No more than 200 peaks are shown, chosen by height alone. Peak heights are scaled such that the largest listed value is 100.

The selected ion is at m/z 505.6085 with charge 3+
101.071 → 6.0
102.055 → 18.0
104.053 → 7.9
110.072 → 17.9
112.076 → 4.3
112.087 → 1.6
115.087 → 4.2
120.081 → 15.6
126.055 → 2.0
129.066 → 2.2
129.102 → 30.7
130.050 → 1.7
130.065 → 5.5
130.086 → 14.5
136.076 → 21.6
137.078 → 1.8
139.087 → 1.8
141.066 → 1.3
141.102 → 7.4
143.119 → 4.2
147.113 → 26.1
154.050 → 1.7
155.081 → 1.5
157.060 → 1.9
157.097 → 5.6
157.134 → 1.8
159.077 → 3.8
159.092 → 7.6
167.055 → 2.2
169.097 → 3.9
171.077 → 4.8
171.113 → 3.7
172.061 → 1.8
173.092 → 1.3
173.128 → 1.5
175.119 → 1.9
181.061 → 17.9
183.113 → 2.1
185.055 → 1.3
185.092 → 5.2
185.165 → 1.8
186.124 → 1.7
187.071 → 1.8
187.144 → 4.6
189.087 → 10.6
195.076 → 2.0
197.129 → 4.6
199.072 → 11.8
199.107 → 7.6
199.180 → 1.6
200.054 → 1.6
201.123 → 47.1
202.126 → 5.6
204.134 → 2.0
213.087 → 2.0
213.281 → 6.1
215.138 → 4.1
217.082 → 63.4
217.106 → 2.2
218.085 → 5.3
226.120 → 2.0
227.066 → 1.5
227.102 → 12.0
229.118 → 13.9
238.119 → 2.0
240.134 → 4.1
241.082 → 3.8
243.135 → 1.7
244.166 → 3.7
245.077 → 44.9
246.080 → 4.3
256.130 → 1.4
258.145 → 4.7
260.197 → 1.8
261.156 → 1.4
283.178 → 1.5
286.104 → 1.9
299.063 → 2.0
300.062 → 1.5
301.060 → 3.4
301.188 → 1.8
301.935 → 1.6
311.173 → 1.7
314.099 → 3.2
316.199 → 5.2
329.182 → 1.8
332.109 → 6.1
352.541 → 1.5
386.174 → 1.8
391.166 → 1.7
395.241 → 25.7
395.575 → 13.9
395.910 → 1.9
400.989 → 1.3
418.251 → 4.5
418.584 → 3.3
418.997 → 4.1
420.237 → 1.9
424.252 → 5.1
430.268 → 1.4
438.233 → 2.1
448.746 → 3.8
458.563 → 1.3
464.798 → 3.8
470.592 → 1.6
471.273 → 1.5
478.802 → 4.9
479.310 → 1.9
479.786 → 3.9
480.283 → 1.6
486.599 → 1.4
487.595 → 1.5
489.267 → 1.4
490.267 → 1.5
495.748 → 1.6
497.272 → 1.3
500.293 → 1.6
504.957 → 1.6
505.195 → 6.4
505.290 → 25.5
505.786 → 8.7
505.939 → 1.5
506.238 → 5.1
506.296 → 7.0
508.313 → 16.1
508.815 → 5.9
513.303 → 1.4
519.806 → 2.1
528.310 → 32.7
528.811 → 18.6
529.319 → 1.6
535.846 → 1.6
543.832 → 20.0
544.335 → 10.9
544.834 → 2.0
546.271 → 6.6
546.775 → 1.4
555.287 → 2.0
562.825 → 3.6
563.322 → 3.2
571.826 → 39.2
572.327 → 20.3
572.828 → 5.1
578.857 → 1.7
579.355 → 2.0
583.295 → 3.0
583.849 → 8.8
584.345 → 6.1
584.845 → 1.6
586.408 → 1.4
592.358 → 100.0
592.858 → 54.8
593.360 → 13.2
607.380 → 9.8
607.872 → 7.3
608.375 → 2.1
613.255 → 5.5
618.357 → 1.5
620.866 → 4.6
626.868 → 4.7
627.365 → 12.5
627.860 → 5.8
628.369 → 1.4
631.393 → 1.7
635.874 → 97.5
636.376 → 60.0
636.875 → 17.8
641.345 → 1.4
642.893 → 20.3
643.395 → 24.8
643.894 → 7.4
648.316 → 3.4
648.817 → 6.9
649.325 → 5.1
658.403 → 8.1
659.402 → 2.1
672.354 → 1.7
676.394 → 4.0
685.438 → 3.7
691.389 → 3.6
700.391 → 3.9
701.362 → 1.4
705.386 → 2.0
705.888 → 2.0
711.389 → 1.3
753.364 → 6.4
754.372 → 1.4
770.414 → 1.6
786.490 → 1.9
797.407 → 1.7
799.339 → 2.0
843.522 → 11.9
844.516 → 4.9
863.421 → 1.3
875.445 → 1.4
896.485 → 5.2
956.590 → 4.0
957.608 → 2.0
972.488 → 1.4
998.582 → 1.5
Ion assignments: [(147.113, "y1"), (586.408, "y5"), (464.798, "y7^2"), (508.313, "y8^2"), (543.832, "y9^2"), (592.358, "y10^2"), (395.241, "y10^3"), (635.874, "y11^2"), (424.252, "y11^3"), (700.391, "y12^2"), (245.077, "b2"), (332.109, "b3"), (129.102, "y1-H2O"), (130.086, "y1-NH3"), (998.582, "y8-NH3"), (583.849, "y10-NH3^2"), (626.868, "y11-H2O^2"), (627.365, "y11-NH3^2"), (691.389, "y12-H2O^2"), (227.066, "b2-H2O"), (314.099, "b3-H2O"), (217.082, "a2"), (141.066, "int AS-H2O"), (141.102, "int PA-CO"), (143.119, "int LG-CO"), (157.097, "int SP-CO"), (159.077, "int AS"), (169.097, "int PA"), (171.113, "int LG"), (185.092, "int SP"), (238.119, "int SPA-H2O"), (256.130, "int SPA"), (102.055, "immonium E"), (112.087, "immonium R-NH3"), (159.092, "immonium W"), (218.085, "a2 isotope"), (246.080, "b2 isotope"), (395.575, "y10^3 isotope"), (395.910, "y10^3 2nd isotope"), (508.815, "y8^2 isotope"), (544.335, "y9^2 isotope"), (544.834, "y9^2 2nd isotope"), (584.345, "y10-NH3^2 isotope"), (584.845, "y10-NH3^2 2nd isotope"), (592.858, "y10^2 isotope"), (593.360, "y10^2 2nd isotope"), (636.376, "y11^2 isotope"), (636.875, "y11^2 2nd isotope")]
Matches:
#1 DESPASWRLGLRK, 0.99
PTMs: none | Calculated monoisotopic mass: 1513.8001 Da | Error: +2.3 ppm | Matched intensity: 50% | Bond coverage: 8 of 12 | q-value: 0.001

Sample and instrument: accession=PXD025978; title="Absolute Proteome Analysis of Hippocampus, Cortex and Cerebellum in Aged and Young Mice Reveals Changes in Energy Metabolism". Sample source (organism): Mus musculus. Sample details: strain: C57BL/10J; extract: SDS lysate, MED FASP LysC and trypsin digest. Proteolysis: trypsin. Mass spectrometer: Q Exactive HF. Fragmentation method: HCD.